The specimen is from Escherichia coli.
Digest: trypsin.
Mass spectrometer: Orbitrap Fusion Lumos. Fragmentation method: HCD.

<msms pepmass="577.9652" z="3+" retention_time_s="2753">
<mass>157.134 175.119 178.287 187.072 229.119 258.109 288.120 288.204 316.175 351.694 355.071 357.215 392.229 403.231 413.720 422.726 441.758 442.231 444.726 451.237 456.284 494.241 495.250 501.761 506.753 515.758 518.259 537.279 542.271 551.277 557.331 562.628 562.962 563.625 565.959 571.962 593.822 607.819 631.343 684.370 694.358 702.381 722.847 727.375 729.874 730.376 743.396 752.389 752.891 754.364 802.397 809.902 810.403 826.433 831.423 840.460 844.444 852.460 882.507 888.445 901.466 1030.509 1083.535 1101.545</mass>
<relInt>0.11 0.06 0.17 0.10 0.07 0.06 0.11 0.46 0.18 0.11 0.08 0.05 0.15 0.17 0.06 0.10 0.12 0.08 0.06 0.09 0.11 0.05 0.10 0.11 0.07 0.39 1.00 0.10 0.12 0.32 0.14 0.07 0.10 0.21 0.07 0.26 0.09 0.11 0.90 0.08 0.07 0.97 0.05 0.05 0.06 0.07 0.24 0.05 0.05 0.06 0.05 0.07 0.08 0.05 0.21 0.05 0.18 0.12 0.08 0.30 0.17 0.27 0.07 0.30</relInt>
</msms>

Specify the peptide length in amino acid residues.
16 amino acid residues.

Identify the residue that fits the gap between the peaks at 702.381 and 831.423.
The step is 129.042; glutamate (E) has residue mass 129.043 and matches it.

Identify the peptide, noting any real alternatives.
LDKVTGETGEAIDDLR (prob. 99%)

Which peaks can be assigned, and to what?
- 175.119: y1+
- 187.072: int. GE
- 229.119: b2+
- 258.109: int. GEA
- 288.120: int. TGE
- 288.204: y2+
- 316.175: y5++
- 351.694: y6++
- 357.215: b3+
- 403.231: y3+
- 413.720: b8-H2O++
- 422.726: b8++
- 442.231: b9-H2O++
- 444.726: y8++
- 451.237: b9++
- 456.284: b4+
- 495.250: y9++
- 506.753: b10-H2O++
- 515.758: b10++
- 518.259: y4+
- 542.271: b11-H2O++
- 551.277: b11++
- 557.331: b5+
- 571.962: parent-H2O+++
- 607.819: b12++
- 631.343: y5+
- 684.370: y6-H2O+
- 702.381: y6+
- 722.847: b14++
- 743.396: b7+
- 752.389: y14++
- 752.891: y14++ isotope
- 809.902: y15++
- 810.403: y15++ isotope
- 826.433: b8-H2O+
- 831.423: y7+
- 844.444: b8+
- 888.445: y8+
- 901.466: b9+
- 1030.509: b10+
- 1083.535: b11-H2O+
- 1101.545: b11+